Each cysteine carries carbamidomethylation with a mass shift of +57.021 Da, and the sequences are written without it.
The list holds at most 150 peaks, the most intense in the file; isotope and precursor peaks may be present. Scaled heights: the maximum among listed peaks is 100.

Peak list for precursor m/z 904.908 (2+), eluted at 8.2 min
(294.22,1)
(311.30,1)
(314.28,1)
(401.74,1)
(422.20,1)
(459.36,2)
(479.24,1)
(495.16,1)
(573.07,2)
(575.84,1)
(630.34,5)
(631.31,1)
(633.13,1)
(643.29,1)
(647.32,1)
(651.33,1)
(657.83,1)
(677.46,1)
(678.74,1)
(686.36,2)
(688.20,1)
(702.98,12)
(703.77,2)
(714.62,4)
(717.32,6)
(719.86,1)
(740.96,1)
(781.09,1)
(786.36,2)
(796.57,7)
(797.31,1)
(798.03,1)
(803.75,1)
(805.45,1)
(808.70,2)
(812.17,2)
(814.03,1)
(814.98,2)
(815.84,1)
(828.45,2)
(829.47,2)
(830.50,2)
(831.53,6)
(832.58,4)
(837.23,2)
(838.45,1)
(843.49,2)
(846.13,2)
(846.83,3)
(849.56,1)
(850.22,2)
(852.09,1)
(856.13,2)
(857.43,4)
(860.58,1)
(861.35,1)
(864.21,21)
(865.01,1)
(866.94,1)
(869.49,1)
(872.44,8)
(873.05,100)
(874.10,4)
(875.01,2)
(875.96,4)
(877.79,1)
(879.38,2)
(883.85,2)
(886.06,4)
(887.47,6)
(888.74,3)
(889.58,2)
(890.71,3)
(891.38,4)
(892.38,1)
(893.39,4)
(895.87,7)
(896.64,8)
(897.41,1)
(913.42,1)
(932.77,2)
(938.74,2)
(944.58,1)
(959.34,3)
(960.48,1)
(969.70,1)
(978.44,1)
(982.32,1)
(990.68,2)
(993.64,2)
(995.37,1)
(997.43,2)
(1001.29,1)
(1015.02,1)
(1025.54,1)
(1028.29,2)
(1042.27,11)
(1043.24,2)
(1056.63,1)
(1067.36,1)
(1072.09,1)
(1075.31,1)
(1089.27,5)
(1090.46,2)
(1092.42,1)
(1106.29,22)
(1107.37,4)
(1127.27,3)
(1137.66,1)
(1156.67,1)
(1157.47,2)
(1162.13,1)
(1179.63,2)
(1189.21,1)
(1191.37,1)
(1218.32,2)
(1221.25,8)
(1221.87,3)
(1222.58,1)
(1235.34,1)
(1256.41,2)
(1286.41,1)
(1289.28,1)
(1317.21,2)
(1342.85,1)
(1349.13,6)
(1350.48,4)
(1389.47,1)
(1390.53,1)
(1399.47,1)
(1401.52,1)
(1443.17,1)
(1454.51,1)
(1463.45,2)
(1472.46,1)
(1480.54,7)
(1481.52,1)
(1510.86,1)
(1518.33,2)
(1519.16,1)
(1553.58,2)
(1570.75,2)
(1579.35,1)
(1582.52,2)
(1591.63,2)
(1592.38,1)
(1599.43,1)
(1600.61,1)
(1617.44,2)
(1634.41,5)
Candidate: KAEMQDM[Oxidation]QNSGNGQVR
ID confidence: 0.99
Modified residues: oxidation on M7
Elemental formula: C69H117N25O28S2
Calculated mass: 1807.7941 Da
Bonds covered: 8 of 15
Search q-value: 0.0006
Organism: Trichococcus patagoniensis
Neutral mass: 1807.801 Da
Peak identities:
y6+: 630.34
y6+ iso1: 631.31
b6+: 702.98
y7+: 717.32
precursor-H2O++: 895.87
y9+: 959.34
y9+ iso1: 960.48
y10-NH3+: 1089.27
y10-NH3+ iso1: 1090.46
y10+: 1106.29
y10+ iso1: 1107.37
b11-H2O+: 1218.32
y11+: 1221.25
b12+: 1350.48
y13+: 1480.54
y13+ iso1: 1481.52
b15-NH3+: 1617.44
b15+: 1634.41

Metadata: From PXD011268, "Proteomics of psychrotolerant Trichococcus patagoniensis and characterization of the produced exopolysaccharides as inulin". Sample organism: Trichococcus patagoniensis. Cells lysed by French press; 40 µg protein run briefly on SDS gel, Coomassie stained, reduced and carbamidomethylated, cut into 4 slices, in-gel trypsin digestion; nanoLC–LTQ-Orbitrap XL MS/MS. The sample: strain: DSM 18806T; material: cells; treatment: growth at 30 °C; extract: French press lysate, in-gel tryptic digest; fraction: gel slice a. Cleavage enzyme: trypsin. Frag. method: CID. Fragments were measured at unit resolution, so match them within 0.5 m/z.